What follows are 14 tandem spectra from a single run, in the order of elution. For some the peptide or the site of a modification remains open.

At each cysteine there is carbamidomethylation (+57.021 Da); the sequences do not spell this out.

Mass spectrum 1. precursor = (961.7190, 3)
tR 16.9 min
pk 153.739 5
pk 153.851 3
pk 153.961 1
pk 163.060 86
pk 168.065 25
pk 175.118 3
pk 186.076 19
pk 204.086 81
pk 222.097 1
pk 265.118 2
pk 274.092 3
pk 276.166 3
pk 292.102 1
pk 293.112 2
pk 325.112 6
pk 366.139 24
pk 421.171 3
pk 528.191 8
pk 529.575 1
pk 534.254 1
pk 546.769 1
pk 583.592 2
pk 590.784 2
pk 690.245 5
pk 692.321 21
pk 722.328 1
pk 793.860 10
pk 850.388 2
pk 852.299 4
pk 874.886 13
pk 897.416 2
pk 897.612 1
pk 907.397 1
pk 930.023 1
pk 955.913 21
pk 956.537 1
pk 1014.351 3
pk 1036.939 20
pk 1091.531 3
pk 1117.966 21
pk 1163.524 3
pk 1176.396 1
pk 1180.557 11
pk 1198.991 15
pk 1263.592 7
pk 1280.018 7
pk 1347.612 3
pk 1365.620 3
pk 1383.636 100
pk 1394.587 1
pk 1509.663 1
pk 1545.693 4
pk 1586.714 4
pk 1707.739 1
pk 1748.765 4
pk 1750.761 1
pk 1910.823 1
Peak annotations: 175.118 -> y1, 276.166 -> y2, 293.112 -> b2, 421.171 -> b3, 534.254 -> b4, 265.118 -> a2, 168.065 -> oxonium HexNAc-2H2O, 186.076 -> oxonium HexNAc-H2O, 204.086 -> oxonium HexNAc, 366.139 -> oxonium HexHexNAc, 528.191 -> oxonium Hex2HexNAc, 529.575 -> Y2^3+, 583.592 -> Y3^3+, 590.784 -> Y0^2+, 692.321 -> Y1^2+, 793.860 -> Y2^2+, 874.886 -> Y3^2+, 955.913 -> Y4^2+, 1036.939 -> Y5^2+, 1180.557 -> Y0, 1383.636 -> Y1, 1586.714 -> Y2, 1748.765 -> Y3, 1910.823 -> Y4
Peptide: YEQLQNETR plus an N-glycan near 1703 Da; its composition is open
ID confidence: 90%

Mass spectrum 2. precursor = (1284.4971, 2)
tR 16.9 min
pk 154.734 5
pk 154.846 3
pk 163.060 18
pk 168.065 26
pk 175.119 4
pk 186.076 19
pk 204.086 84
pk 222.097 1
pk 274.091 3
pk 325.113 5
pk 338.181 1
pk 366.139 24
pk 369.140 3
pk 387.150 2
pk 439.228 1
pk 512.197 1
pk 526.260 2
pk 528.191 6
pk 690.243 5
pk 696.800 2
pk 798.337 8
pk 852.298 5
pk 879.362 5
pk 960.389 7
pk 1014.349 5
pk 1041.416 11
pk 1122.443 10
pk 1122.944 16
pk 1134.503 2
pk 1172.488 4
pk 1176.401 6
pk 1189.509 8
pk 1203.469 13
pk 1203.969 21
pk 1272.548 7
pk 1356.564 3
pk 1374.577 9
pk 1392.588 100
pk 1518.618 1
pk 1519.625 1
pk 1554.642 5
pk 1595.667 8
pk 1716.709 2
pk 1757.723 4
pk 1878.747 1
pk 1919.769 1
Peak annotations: 175.119 -> y1, 338.181 -> y2, 439.228 -> y3, 526.260 -> y4, 387.150 -> b3, 369.140 -> b3-H2O, 168.065 -> oxonium HexNAc-2H2O, 186.076 -> oxonium HexNAc-H2O, 204.086 -> oxonium HexNAc, 366.139 -> oxonium HexHexNAc, 528.191 -> oxonium Hex2HexNAc, 696.800 -> Y1^2+, 798.337 -> Y2^2+, 879.362 -> Y3^2+, 960.389 -> Y4^2+, 1041.416 -> Y5^2+, 1189.509 -> Y0, 1392.588 -> Y1, 1595.667 -> Y2, 1757.723 -> Y3, 1919.769 -> Y4
Peptide: EEQYNSTYR plus an N-glycan near 1378 Da; its composition is open
ID confidence: 90%

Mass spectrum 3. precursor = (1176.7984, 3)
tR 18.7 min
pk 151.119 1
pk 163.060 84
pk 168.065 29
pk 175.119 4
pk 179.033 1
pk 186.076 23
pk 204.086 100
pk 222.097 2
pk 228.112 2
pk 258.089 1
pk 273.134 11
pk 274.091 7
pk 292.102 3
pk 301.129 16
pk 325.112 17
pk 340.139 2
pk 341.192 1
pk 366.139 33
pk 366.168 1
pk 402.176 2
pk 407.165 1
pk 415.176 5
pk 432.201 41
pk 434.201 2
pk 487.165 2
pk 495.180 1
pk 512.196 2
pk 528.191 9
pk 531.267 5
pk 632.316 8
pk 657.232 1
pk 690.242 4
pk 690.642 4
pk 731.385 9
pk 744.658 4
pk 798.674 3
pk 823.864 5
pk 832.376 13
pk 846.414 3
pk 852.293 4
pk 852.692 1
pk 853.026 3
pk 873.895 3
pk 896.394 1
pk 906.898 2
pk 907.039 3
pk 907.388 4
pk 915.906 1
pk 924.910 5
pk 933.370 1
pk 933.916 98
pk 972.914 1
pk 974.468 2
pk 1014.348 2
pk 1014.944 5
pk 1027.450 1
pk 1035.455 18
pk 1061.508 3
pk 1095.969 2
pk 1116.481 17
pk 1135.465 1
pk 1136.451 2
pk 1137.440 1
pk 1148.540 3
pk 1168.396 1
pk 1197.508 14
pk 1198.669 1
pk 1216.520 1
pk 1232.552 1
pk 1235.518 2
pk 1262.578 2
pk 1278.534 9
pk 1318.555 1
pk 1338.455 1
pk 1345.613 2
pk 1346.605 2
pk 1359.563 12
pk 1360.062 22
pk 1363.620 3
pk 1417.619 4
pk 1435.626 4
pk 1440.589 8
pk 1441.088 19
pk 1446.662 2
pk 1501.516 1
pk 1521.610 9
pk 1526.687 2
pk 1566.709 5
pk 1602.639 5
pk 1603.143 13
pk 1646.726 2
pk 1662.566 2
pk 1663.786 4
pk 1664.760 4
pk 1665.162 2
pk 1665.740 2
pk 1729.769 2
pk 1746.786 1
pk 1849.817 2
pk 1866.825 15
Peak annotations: 175.119 -> y1, 432.201 -> y3, 531.267 -> y4, 632.316 -> y5, 731.385 -> y6, 846.414 -> y7, 974.468 -> y8, 1061.508 -> y9, 1148.540 -> y10, 1262.578 -> y11, 1363.620 -> y12, 1526.687 -> y13, 301.129 -> b2, 402.176 -> b3, 933.370 -> b8, 1232.552 -> b11, 415.176 -> y3-NH3, 1345.613 -> y12-H2O, 1346.605 -> y12-NH3, 273.134 -> a2, 168.065 -> oxonium HexNAc-2H2O, 186.076 -> oxonium HexNAc-H2O, 204.086 -> oxonium HexNAc, 366.139 -> oxonium HexHexNAc, 528.191 -> oxonium Hex2HexNAc, 690.642 -> Y2^3+, 744.658 -> Y3^3+, 798.674 -> Y4^3+, 832.376 -> Y0^2+, 852.692 -> Y5^3+, 933.916 -> Y1^2+, 1035.455 -> Y2^2+, 1197.508 -> Y4^2+, 1278.534 -> Y5^2+, 1866.825 -> Y1, 258.089 -> PC internal, 853.026 -> Y5^3+ 13C
Peptide: HYTNSSQDVTVPCR, glycosylated (about 1865 Da of glycan, composition uncertain)
ID confidence: 90%

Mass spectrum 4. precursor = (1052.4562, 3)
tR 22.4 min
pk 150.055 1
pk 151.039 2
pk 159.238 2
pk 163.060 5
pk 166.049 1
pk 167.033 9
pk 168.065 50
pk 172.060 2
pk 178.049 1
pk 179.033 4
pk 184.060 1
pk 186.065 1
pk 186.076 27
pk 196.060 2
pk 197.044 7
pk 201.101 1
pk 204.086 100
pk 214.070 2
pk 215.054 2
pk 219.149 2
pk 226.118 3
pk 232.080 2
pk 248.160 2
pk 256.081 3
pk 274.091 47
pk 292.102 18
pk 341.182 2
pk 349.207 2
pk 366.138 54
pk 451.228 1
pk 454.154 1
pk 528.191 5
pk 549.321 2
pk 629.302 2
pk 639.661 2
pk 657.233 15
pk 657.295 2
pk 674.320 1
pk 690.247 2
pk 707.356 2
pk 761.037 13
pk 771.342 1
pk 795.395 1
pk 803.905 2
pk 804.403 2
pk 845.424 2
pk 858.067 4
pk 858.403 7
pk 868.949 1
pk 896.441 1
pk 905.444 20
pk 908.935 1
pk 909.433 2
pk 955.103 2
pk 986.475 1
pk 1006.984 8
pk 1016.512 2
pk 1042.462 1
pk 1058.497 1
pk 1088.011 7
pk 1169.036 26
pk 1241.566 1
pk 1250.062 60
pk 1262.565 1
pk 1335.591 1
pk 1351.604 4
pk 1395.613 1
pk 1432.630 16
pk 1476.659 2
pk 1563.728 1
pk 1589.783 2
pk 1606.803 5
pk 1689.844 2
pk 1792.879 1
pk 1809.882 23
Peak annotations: 248.160 -> y2, 349.207 -> y3, 549.321 -> y5, 657.295 -> b6, 771.342 -> b7, 1058.497 -> b10, 1241.566 -> b12-NH3, 219.149 -> a2, 629.302 -> a6, 168.065 -> oxonium HexNAc-2H2O, 186.076 -> oxonium HexNAc-H2O, 204.086 -> oxonium HexNAc, 274.091 -> oxonium NeuAc-H2O, 292.102 -> oxonium NeuAc, 366.138 -> oxonium HexHexNAc, 528.191 -> oxonium Hex2HexNAc, 657.233 -> oxonium HexHexNAcNeuAc, 803.905 -> Y0^2+, 905.444 -> Y1^2+, 1006.984 -> Y2^2+, 1088.011 -> Y3^2+, 1169.036 -> Y4^2+, 1250.062 -> Y5^2+, 1606.803 -> Y0, 1809.882 -> Y1, 804.403 -> Y0^2+ 13C
Peptide: FVEGSHN(+1548.54)STVSLTTK
ID confidence: 90%
Share of listed intensity explained: 78%

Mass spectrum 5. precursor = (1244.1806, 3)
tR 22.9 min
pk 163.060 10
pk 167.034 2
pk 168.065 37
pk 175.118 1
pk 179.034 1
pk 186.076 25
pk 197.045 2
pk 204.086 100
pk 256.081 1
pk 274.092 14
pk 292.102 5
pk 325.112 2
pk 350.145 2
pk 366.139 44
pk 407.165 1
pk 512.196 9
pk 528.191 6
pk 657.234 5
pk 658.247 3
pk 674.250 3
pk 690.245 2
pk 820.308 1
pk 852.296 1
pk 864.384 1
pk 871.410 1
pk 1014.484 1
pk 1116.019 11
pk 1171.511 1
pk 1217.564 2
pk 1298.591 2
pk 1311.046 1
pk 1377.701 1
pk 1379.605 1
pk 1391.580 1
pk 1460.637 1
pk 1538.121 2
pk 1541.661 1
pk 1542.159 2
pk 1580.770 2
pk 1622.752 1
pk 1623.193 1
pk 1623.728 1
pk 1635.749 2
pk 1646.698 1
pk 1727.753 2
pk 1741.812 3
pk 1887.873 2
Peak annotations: no assignments
Peptide: no peptide assigned

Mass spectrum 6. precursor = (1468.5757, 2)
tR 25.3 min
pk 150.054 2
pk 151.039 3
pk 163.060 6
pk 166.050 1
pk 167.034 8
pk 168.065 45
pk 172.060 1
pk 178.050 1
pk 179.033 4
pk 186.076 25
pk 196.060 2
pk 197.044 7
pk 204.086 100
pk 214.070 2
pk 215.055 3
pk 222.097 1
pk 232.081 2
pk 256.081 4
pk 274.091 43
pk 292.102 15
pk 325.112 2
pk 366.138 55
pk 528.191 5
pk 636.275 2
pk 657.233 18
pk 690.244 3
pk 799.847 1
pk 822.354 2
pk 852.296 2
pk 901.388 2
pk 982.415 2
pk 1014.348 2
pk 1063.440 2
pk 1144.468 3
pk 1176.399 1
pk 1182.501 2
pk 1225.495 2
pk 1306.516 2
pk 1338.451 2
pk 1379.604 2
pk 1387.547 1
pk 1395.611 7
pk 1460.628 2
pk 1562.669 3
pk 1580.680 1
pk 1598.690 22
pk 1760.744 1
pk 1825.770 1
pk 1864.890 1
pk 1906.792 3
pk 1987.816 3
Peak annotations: 636.275 -> y5, 822.354 -> y6, 1182.501 -> y9, 168.065 -> oxonium HexNAc-2H2O, 186.076 -> oxonium HexNAc-H2O, 204.086 -> oxonium HexNAc, 366.138 -> oxonium HexHexNAc, 528.191 -> oxonium Hex2HexNAc, 799.847 -> Y1^2+, 901.388 -> Y2^2+, 982.415 -> Y3^2+, 1063.440 -> Y4^2+, 1144.468 -> Y5^2+, 1395.611 -> Y0, 1598.690 -> Y1
Peptide: NVSCLWCNTNK with an N-glycan of about 1541 Da, composition not settled
ID confidence: 90%

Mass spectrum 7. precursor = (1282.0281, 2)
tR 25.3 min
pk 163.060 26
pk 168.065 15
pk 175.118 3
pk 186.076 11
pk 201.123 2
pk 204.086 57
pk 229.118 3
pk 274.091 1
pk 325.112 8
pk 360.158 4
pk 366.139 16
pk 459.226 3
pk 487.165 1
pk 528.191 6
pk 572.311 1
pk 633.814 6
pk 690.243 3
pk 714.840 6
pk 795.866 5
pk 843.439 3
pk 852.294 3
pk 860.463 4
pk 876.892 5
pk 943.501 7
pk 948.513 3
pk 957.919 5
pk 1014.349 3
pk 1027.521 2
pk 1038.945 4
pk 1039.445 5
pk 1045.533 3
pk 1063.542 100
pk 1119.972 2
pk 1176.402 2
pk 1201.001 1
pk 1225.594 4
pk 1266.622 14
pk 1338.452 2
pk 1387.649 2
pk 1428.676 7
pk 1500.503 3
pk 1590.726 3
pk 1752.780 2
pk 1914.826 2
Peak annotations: 175.118 -> y1, 229.118 -> b2, 360.158 -> b3, 459.226 -> b4, 572.311 -> b5, 201.123 -> a2, 168.065 -> oxonium HexNAc-2H2O, 186.076 -> oxonium HexNAc-H2O, 204.086 -> oxonium HexNAc, 366.139 -> oxonium HexHexNAc, 528.191 -> oxonium Hex2HexNAc, 633.814 -> Y2^2+, 714.840 -> Y3^2+, 795.866 -> Y4^2+, 860.463 -> Y0, 876.892 -> Y5^2+, 1063.542 -> Y1, 1266.622 -> Y2, 1428.676 -> Y3, 1590.726 -> Y4, 1752.780 -> Y5
Peptide: DLMVIN(+1702.58)R
ID confidence: 90%
Share of listed intensity explained: 74%

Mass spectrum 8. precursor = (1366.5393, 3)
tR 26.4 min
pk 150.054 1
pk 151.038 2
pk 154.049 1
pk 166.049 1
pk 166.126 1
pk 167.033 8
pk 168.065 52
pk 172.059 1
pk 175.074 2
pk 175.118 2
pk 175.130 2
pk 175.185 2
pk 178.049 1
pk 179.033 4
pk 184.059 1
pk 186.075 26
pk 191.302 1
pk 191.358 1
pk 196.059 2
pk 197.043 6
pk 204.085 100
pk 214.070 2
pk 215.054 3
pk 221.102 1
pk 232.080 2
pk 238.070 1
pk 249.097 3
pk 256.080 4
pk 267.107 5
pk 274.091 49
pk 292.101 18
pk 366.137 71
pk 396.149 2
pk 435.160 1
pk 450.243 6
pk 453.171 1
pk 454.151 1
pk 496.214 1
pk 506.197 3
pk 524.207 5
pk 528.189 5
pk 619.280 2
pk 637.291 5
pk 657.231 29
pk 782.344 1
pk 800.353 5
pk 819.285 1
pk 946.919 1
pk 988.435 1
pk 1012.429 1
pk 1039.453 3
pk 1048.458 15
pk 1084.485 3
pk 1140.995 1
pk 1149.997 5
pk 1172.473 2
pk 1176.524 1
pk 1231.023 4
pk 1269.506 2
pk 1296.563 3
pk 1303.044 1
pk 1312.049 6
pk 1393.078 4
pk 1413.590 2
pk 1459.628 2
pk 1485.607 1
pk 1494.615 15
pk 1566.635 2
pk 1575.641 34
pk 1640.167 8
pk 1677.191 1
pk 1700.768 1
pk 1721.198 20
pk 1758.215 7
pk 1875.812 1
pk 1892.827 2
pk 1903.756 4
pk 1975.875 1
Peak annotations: 175.118 -> y1, 450.243 -> y3, 267.107 -> b2, 396.149 -> b3, 453.171 -> b4, 524.207 -> b5, 637.291 -> b6, 800.353 -> b7, 1012.429 -> b9, 249.097 -> b2-H2O, 435.160 -> b4-H2O, 506.197 -> b5-H2O, 619.280 -> b6-H2O, 782.344 -> b7-H2O, 496.214 -> a5, 168.065 -> oxonium HexNAc-2H2O, 186.075 -> oxonium HexNAc-H2O, 204.085 -> oxonium HexNAc, 274.091 -> oxonium NeuAc-H2O, 292.101 -> oxonium NeuAc, 366.137 -> oxonium HexHexNAc, 528.189 -> oxonium Hex2HexNAc, 657.231 -> oxonium HexHexNAcNeuAc, 946.919 -> Y0^2+, 1048.458 -> Y1^2+, 1149.997 -> Y2^2+, 1231.023 -> Y3^2+, 1312.049 -> Y4^2+, 1393.078 -> Y5^2+, 1892.827 -> Y0
Peptide: EHEGAIYPDN(+2204.77)TTDFQR
ID confidence: 90%
Share of listed intensity explained: 71%

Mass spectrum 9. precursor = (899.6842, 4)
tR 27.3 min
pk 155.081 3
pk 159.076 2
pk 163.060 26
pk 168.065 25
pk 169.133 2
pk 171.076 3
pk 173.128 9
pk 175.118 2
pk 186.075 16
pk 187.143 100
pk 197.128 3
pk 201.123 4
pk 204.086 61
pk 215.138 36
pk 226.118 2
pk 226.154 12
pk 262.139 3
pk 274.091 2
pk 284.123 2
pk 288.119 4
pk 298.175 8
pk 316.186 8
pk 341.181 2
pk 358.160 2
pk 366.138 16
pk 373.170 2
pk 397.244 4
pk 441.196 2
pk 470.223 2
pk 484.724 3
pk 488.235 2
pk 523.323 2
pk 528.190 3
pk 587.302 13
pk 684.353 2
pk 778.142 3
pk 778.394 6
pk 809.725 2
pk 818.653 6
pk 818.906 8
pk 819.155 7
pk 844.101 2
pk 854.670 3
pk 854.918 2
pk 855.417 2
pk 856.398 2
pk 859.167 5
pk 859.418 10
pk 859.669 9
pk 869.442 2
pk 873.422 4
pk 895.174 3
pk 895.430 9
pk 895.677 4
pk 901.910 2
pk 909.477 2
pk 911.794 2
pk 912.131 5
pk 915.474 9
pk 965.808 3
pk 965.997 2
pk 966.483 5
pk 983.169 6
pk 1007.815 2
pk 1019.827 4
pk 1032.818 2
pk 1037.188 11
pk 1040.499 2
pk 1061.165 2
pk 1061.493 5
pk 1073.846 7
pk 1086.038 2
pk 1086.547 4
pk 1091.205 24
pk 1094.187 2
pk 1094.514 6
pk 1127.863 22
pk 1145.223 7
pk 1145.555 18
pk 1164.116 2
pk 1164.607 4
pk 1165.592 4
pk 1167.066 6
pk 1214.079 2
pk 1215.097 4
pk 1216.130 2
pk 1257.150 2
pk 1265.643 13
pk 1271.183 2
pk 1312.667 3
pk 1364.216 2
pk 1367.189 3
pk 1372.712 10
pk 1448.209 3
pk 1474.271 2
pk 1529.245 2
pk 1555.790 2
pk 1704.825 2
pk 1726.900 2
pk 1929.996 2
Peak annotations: 262.139 -> y2, 587.302 -> y5, 1726.900 -> y16, 215.138 -> b2, 316.186 -> b3, 373.170 -> y3-H2O, 197.128 -> b2-H2O, 298.175 -> b3-H2O, 397.244 -> b4-H2O, 684.353 -> b7-H2O, 187.143 -> a2, 168.065 -> oxonium HexNAc-2H2O, 186.075 -> oxonium HexNAc-H2O, 204.086 -> oxonium HexNAc, 366.138 -> oxonium HexHexNAc, 528.190 -> oxonium Hex2HexNAc, 778.142 -> Y3^4+, 818.653 -> Y4^4+, 859.167 -> Y5^4+, 915.474 -> Y1^3+, 983.169 -> Y2^3+, 1037.188 -> Y3^3+, 1091.205 -> Y4^3+, 1145.223 -> Y5^3+, 1372.712 -> Y1^2+, 159.076 -> SA internal, 173.128 -> TV-CO internal, 201.123 -> TV internal, 226.154 -> PK internal, 288.119 -> SAE internal, 441.196 -> PVED internal, 523.323 -> PKPSI internal, 778.394 -> Y3^4+ 13C, 818.906 -> Y4^4+ 13C, 819.155 -> Y4^4+ 13C2, 859.418 -> Y5^4+ 13C, 859.669 -> Y5^4+ 13C2, 1145.555 -> Y5^3+ 13C
Peptide: TITVSAELPKPSISSN(+1054.37)NSKPVEDK
ID confidence: 90%
Share of listed intensity explained: 67%

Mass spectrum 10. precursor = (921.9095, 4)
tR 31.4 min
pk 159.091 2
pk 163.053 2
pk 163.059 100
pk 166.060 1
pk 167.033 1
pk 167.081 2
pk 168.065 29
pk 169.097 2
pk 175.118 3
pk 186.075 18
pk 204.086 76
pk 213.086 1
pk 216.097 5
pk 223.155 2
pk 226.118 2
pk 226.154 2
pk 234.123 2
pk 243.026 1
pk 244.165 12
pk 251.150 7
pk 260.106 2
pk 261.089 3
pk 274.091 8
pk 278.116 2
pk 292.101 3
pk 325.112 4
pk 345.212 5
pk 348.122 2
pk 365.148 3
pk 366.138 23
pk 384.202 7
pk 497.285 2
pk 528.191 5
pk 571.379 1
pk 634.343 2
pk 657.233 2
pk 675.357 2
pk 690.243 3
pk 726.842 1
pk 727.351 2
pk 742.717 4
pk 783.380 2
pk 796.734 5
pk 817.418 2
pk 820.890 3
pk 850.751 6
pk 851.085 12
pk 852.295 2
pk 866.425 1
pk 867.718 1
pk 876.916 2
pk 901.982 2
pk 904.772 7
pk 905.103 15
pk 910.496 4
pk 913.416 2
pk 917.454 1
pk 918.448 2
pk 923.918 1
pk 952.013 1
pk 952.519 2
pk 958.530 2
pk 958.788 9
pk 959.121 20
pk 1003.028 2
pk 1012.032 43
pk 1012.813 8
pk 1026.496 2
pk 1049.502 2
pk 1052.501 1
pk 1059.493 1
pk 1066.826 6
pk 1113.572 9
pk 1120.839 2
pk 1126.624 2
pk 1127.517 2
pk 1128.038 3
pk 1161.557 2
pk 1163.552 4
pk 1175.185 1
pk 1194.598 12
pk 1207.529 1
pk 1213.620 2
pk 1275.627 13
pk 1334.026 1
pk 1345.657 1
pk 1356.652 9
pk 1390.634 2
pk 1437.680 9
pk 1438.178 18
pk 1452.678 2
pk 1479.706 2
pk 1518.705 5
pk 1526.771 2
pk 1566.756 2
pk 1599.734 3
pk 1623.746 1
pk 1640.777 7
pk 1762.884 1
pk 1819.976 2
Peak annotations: 244.165 -> y2, 345.212 -> y3, 571.379 -> y5, 384.202 -> b3, 497.285 -> b4, 634.343 -> b5, 226.154 -> y2-H2O, 1345.657 -> b11-NH3, 168.065 -> oxonium HexNAc-2H2O, 186.075 -> oxonium HexNAc-H2O, 204.086 -> oxonium HexNAc, 366.138 -> oxonium HexHexNAc, 528.191 -> oxonium Hex2HexNAc, 742.717 -> Y2^3+, 796.734 -> Y3^3+, 850.751 -> Y4^3+, 904.772 -> Y5^3+, 910.496 -> Y0^2+, 1012.032 -> Y1^2+, 1113.572 -> Y2^2+, 1194.598 -> Y3^2+, 1275.627 -> Y4^2+, 1356.652 -> Y5^2+, 1819.976 -> Y0, 223.155 -> HI-CO internal, 251.150 -> HI internal, 159.091 -> immonium W, 851.085 -> Y4^3+ 13C, 905.103 -> Y5^3+ 13C
Peptide: VFHIHNESWVLLTPK carrying about 1865 Da of N-glycan of unsettled composition
ID confidence: 90%

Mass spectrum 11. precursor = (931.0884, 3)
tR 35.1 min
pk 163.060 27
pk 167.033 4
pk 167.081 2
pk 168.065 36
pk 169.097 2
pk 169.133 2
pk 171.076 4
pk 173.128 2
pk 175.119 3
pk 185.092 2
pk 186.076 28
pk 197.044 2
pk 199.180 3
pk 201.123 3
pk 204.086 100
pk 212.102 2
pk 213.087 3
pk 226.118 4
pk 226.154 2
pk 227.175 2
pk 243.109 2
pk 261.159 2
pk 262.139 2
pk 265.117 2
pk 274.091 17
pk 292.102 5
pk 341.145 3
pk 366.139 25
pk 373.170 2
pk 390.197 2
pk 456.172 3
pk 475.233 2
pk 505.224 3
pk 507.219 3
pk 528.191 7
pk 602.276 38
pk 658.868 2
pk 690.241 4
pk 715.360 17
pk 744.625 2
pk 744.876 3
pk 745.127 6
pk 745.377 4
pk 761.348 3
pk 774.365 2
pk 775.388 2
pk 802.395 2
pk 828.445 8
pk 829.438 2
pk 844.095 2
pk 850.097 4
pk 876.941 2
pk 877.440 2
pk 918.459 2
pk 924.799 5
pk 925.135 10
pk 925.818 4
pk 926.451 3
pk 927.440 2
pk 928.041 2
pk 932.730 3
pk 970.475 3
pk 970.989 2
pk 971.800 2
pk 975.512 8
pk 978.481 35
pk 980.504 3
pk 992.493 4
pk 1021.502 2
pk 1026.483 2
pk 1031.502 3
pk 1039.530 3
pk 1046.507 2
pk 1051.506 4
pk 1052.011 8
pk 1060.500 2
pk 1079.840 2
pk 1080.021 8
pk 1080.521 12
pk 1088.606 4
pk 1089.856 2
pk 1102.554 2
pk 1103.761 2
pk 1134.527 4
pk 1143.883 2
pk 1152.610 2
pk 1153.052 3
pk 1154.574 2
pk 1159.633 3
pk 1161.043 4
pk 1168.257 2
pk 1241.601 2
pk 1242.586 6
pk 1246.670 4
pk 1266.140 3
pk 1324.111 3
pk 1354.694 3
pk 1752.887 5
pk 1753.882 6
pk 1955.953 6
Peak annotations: 262.139 -> y2, 390.197 -> y3, 505.224 -> y4, 602.276 -> y5, 715.360 -> y6, 828.445 -> y7, 975.512 -> y8, 1159.633 -> y10, 1246.670 -> y11, 265.117 -> b2, 507.219 -> b5, 373.170 -> y3-NH3, 761.348 -> b8-NH3, 1021.502 -> b10-NH3, 168.065 -> oxonium HexNAc-2H2O, 186.076 -> oxonium HexNAc-H2O, 204.086 -> oxonium HexNAc, 366.139 -> oxonium HexHexNAc, 528.191 -> oxonium Hex2HexNAc, 774.365 -> Y3^3+, 876.941 -> Y0^2+, 978.481 -> Y1^2+, 1051.506 -> Y1+Fuc^2+, 1080.021 -> Y2^2+, 1153.052 -> Y2+Fuc^2+, 1161.043 -> Y3^2+, 1752.887 -> Y0, 1955.953 -> Y1, 185.092 -> PD-CO internal, 199.180 -> IL-CO internal, 213.087 -> PD internal, 227.175 -> IL internal, 243.109 -> GNA internal, 261.159 -> LF internal, 341.145 -> PDQ internal, 456.172 -> PDQD internal, 877.440 -> Y0^2+ 13C, 1052.011 -> Y1+Fuc^2+ 13C, 1080.521 -> Y2^2+ 13C, 1753.882 -> Y0 13C
Peptide: YTGNASALFILPDQDK plus an N-glycan near 1038 Da; its composition is open
ID confidence: 90%

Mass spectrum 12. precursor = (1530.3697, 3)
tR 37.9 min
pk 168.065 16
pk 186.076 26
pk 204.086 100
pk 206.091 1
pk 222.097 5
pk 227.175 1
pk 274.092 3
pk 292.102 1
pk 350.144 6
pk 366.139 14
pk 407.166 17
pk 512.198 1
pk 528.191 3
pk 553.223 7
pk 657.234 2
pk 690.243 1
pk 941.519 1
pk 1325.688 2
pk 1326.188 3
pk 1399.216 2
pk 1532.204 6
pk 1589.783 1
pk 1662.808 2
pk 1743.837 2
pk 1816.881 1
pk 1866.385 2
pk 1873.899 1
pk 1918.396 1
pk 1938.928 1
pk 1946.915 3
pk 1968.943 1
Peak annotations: no assignments
Peptide: unidentified

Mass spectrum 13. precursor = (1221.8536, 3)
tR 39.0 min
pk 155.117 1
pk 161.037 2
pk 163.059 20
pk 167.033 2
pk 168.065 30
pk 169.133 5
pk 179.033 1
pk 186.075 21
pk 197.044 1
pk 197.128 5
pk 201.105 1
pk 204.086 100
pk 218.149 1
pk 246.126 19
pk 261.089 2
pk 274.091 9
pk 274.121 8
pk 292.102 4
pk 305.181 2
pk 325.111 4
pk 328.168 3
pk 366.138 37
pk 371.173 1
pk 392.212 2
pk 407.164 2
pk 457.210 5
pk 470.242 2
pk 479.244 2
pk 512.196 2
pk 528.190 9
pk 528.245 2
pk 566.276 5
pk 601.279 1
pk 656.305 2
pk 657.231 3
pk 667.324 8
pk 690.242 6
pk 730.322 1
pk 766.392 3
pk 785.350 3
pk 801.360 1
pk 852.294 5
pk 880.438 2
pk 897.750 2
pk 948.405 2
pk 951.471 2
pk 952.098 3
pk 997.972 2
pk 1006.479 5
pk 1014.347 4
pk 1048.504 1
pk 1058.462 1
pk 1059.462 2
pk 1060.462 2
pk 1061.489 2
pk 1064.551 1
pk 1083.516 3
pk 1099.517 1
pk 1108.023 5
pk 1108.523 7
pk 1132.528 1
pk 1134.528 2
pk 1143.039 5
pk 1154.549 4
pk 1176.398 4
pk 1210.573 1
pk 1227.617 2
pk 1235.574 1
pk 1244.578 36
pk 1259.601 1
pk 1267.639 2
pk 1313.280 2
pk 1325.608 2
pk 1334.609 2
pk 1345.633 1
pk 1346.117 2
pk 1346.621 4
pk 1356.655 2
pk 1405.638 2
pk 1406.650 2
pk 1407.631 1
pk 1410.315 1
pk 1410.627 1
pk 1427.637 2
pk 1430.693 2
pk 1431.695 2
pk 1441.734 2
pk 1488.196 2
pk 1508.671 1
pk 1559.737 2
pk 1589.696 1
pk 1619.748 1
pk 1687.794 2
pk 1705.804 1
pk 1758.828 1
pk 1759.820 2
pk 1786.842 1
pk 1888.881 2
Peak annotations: 218.149 -> y2, 305.181 -> y3, 392.212 -> y4, 479.244 -> y5, 566.276 -> y6, 667.324 -> y7, 766.392 -> y8, 880.438 -> y9, 951.471 -> y10, 1064.551 -> y11, 1227.617 -> y12, 1356.655 -> y13, 1006.479 -> y19^2+, 274.121 -> b2, 371.173 -> b3, 470.242 -> b4, 601.279 -> b5, 730.322 -> b6, 801.360 -> b7, 1058.462 -> b9, 1334.609 -> b11, 1405.638 -> b12, 997.972 -> y19-NH3^2+, 246.126 -> a2, 168.065 -> oxonium HexNAc-2H2O, 186.075 -> oxonium HexNAc-H2O, 204.086 -> oxonium HexNAc, 366.138 -> oxonium HexHexNAc, 528.190 -> oxonium Hex2HexNAc, 897.750 -> Y2^3+, 1143.039 -> Y0^2+, 1244.578 -> Y1^2+, 1346.117 -> Y2^2+, 169.133 -> PV-CO internal, 197.128 -> PV internal, 261.089 -> ME internal, 328.168 -> PVM internal, 457.210 -> PVME internal, 528.245 -> PVMEA internal, 656.305 -> PVMEAQ internal, 1059.462 -> b9 13C, 1060.462 -> b9 13C2, 1346.621 -> Y2^2+ 13C, 1406.650 -> b12 13C
Peptide: CIPVMEAQEYIANVTSSSSAK carrying about 1378 Da of N-glycan of unsettled composition
ID confidence: 90%

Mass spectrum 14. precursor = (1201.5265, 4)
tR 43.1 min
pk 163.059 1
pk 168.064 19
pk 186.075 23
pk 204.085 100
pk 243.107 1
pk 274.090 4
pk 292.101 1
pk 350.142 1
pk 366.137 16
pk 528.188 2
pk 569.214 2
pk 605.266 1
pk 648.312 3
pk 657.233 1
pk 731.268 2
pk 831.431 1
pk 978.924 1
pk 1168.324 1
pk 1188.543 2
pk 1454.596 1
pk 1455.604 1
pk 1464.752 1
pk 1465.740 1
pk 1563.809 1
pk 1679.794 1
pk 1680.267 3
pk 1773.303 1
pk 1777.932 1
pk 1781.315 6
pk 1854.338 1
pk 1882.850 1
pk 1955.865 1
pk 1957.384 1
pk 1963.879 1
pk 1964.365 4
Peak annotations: no assignments
Peptide: no reliable match

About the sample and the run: Protease: trypsin. The data were collected using HCD fragmentation.